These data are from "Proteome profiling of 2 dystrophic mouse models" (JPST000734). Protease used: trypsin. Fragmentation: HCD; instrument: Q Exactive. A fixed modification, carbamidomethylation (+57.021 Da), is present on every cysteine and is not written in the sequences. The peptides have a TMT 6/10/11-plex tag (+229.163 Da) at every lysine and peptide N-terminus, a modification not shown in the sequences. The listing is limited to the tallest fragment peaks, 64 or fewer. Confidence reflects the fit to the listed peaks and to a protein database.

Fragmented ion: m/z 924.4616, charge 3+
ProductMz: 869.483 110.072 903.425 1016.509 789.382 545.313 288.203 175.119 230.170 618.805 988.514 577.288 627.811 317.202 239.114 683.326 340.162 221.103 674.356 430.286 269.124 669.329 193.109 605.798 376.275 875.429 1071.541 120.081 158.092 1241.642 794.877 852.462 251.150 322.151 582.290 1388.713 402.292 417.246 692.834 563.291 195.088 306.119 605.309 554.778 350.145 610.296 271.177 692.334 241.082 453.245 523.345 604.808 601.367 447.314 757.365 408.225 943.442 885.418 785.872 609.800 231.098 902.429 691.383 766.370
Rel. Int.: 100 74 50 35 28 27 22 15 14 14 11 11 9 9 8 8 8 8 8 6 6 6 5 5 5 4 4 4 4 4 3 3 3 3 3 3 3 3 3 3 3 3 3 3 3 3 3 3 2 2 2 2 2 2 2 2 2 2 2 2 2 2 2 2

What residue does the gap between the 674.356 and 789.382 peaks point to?
With a residue mass of 115.027, aspartate (D) matches the gap of 115.026.

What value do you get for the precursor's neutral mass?
Neutral mass: 2770.363 Da; formula: (m/z − 1.00728) × 3.

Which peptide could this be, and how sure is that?
SIDEDNLHTEFGISDPGNAIEIR
Assignment confidence: high

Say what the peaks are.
{"H immonium": 110.072, "F immonium": 120.081, "y1-17": 158.092, "y1": 175.119, "int(HT-18)": 221.103, "whole tag": 230.170, "int(TE)": 231.098, "int(HT)": 239.114, "int(LH)": 251.150, "int(PGN)": 269.124, "y2-17": 271.177, "y2": 288.203, "b1": 317.202, "int(PGNA)": 340.162, "a2": 402.292, "y3": 417.246, "b2": 430.286, "int(PGNAI)": 453.245, "b3": 545.313, "b8^2": 577.288, "int(PGNAIE)": 582.290, "y5": 601.367, "b9-18^2": 618.805, "b9^2": 627.811, "b4": 674.356, "b10-18^2": 683.326, "b10^2": 692.334, "b10^2 iso1": 692.834, "b5": 789.382, "y8-17": 852.462, "y8": 869.483, "a6": 875.429, "b6-18": 885.418, "b6": 903.425, "b15-17^2": 943.442, "a7": 988.514, "b7": 1016.509, "y10": 1071.541, "y12": 1241.642, "y13": 1388.713}

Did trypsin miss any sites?
There are none.

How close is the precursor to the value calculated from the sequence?
m/z (calc) = 924.4610; error = +0.6 ppm.